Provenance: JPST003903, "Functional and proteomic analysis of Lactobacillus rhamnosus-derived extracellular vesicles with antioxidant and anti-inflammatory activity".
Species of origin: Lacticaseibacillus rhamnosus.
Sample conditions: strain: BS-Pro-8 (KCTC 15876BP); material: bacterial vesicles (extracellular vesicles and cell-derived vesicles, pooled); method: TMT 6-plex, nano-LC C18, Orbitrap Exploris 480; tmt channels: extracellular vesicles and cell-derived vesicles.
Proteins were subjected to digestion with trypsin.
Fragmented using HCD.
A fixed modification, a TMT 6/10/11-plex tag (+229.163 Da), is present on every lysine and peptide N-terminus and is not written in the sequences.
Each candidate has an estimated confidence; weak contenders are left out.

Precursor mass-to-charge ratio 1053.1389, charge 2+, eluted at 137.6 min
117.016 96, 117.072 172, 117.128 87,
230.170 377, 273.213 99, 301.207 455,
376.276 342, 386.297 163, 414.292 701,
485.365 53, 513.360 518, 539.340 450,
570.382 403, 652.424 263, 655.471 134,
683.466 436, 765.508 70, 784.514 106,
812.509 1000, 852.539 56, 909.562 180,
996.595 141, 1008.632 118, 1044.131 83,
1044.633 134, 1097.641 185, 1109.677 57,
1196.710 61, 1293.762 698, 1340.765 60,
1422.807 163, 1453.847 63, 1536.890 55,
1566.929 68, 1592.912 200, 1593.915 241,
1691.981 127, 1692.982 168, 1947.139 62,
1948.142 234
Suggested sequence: AIVGLEPVTSGSIIYK
Probability correct: 0.99
Calculated monoisotopic mass: 2104.2549 Da; Mass error: +3.9 ppm; Explained intensity: 92%; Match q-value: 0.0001; Measured neutral mass: 2104.263 Da; Stretches of unproven order: none
What each peak is: 376.276 is y1 | 539.340 is y2 | 652.424 is y3 | 765.508 is y4 | 852.539 is y5 | 996.595 is y7 | 1097.641 is y8 | 1293.762 is y10 | 1422.807 is y11 | 1592.912 is y13 | 1691.981 is y14 | 301.207 is b1 | 414.292 is b2 | 513.360 is b3 | 570.382 is b4 | 683.466 is b5 | 812.509 is b6 | 909.562 is b7 | 1008.632 is b8 | 1109.677 is b9 | 1196.710 is b10 | 1340.765 is b12 | 1453.847 is b13 | 1566.929 is b14 | 273.213 is a1 | 386.297 is a2 | 485.365 is a3 | 655.471 is a5 | 784.514 is a6 | 1044.131 is precursor-H2O^2+ | 230.170 is whole tag | 1044.633 is precursor-H2O^2+ iso1 | 1593.915 is y13 iso1 | 1692.982 is y14 iso1